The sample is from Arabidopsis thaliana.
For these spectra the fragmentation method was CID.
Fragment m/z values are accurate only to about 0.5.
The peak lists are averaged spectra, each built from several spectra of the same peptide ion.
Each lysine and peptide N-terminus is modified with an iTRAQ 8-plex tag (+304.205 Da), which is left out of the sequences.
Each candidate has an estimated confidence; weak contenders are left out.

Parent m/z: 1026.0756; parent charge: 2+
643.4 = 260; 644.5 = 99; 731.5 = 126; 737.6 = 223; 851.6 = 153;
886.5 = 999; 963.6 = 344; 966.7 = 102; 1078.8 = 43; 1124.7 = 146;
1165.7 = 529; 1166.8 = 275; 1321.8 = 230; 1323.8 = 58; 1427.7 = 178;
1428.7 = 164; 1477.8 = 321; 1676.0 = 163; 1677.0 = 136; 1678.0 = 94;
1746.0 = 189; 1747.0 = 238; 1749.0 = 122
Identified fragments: 643.4 y6, 886.5 y9 +GVS, 1477.8 y14, 1676.0 y16 +VV, 737.6 b4, 963.6 b6 +LI, 1165.7 b8 +SD, 1321.8 b10 +GV, 644.5 y6 iso1, 1166.8 b8 iso1, 1677.0 y16 iso1
First choice: AVVYLISDGVSPSNIGR - very likely
Chemical formula: C84[13C]7H151N24[15N]O28; Theoretical neutral mass: 2050.1366 Da; Species: Arabidopsis thaliana